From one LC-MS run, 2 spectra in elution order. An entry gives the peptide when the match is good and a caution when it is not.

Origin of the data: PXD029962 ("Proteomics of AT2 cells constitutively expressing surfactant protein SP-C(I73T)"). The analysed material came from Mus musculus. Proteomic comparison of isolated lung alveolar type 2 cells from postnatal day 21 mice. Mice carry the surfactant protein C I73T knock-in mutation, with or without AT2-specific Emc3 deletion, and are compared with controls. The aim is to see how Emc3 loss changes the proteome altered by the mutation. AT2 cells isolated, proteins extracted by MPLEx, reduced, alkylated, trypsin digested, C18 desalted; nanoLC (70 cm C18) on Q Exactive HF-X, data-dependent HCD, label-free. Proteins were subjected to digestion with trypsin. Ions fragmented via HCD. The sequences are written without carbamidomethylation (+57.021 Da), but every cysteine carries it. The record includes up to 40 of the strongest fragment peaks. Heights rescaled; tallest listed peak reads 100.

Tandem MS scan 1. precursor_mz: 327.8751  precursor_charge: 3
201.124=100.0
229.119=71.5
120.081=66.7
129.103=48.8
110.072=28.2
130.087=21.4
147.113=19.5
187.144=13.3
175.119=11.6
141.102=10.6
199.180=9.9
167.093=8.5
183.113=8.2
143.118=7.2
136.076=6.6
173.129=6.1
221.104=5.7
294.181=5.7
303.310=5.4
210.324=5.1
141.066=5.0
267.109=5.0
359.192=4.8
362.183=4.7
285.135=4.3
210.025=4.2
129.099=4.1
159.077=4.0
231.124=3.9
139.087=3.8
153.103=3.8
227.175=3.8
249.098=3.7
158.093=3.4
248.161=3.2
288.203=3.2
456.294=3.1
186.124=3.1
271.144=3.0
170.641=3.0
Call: no confident match

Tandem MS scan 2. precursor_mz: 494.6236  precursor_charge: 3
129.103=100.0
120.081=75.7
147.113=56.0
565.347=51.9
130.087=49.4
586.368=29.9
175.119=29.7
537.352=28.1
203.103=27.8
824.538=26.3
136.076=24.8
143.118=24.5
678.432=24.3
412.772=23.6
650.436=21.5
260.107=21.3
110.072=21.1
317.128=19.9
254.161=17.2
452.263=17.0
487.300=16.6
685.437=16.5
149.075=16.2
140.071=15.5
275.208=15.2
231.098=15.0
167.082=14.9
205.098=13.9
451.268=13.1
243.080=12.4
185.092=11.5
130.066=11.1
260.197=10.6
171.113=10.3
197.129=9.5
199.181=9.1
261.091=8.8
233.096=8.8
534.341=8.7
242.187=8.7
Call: MQGILDPRPTIIK, 0.90
Protein: Gephyrin (Gphn, Q8BUV3); Organism: Mus musculus
Fragment matches: 129.103 [y1-H2O]; 130.087 [y1-NH3]; 147.113 [y1]; 242.187 [y2-H2O]; 243.080 [b2-NH3]; 260.107 [b2]; 260.197 [y2]; 317.128 [b3]; 412.772 [y7++]; 452.263 [internal PRPT]; 565.347 [internal PRPTI]; 678.432 [internal PRPTII]; 824.538 [y7]